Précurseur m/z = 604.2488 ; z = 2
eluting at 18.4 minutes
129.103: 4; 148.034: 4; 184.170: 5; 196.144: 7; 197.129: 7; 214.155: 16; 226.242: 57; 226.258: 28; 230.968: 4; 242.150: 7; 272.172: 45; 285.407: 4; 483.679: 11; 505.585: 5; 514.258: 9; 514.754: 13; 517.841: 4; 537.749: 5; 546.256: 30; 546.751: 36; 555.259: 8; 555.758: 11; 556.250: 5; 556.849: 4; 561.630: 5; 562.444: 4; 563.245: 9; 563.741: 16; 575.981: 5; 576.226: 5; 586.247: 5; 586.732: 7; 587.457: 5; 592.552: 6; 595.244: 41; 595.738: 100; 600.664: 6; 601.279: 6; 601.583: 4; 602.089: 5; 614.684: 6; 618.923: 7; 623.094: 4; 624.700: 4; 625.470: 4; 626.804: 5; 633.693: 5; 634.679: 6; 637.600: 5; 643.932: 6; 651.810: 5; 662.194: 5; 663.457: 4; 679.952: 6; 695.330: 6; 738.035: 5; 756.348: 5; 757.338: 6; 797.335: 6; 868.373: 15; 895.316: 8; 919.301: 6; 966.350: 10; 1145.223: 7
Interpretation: QLAGDM[Oxidation]HS[Phospho]PR (90%)
Modifications: oxidation on M6 and phosphorylation on S8
Mass error: -1.8 ppm
Share of listed intensity explained: 39%
Bonds covered: 4 of 9
Ion assignments:
y_2: 272.17
y_4: 576.23
y_7: 895.32
y_8: 966.35
y_8^2: 483.68
b_2: 242.15
y_7-H3PO4: 797.34
y_8-H3PO4: 868.37
b_8-NH3: 919.30
a_2: 214.16
precursor-H3PO4^2: 555.26
precursor-H2O^2: 595.24
precursor-NH3^2: 595.74

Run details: Sample organism: Arabidopsis thaliana. Experimental condition: strain: Col-0; genotype: wild type; material: shoot; treatment: abscisic acid (ABA); dose: 50 µM; time: 90 min; extract: phosphopeptide enrichment (HAMMOC). Digestion protease: trypsin. Spectra from Q Exactive, fragmentation method HCD.